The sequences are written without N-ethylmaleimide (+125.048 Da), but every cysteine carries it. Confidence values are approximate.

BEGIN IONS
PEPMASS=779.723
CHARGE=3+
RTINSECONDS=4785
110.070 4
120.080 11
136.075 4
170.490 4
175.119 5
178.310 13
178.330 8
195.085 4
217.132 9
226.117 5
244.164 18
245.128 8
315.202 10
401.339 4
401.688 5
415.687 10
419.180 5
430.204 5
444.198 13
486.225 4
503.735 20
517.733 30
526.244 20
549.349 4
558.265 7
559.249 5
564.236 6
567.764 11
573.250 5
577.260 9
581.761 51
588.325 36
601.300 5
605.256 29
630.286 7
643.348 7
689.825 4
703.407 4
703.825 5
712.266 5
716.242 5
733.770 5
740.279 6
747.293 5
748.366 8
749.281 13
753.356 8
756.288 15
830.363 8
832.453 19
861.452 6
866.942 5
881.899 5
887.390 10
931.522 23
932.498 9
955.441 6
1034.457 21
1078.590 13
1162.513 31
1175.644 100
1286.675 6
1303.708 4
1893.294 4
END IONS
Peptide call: GHSHWPQGFQPFVEQFIAPK
Probability: 0.99
Also possible: none in contention
PTMs: none
Formula: C112H153N29O27
Explained intensity: 74%
Observed mass: 2336.147 Da
Stretches of unproven order: G1-H2, S3-H4, P6-Q7, P19-K20
Interpreted peaks:
mz,ion
244.164,y2 +PK
315.202,y3 +A
703.407,y6 +QFI
832.453,y7 +E
931.522,y8 +V
1078.590,y9 +F
1175.644,y10 +P
588.325,y10^2
1303.708,y11 +Q
195.085,b2 +GH
419.180,b4 +SH
605.256,b5 +W
830.363,b7 +PQ
415.687,b7^2
887.390,b8 +G
444.198,b8^2
1034.457,b9 +F
517.733,b9^2
1162.513,b10 +Q
581.761,b10^2
630.286,b11^2 +P
703.825,b12^2 +F
753.356,b13^2 +V
881.899,b15^2 +EQ
955.441,b16^2 +F
1286.675,y11-17
643.348,y11-18^2
573.250,b10-17^2
577.260,a5
217.132,PF-28 internal
226.117,PQ internal
245.128,PF internal
430.204,PQGF internal
558.265,PQGFQ internal
601.300,PFVEQ internal
748.366,PFVEQF internal
110.070,imm H
120.080,imm F

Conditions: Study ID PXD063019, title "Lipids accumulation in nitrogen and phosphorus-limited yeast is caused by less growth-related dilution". Species listed for the study: Yarrowia lipolytica and Rhodotorula toruloides. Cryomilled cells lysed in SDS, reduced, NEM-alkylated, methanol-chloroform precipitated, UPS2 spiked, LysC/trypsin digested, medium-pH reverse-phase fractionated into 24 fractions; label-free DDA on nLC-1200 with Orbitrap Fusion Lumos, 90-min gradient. Digestion enzyme: trypsin. Fragmentation by HCD.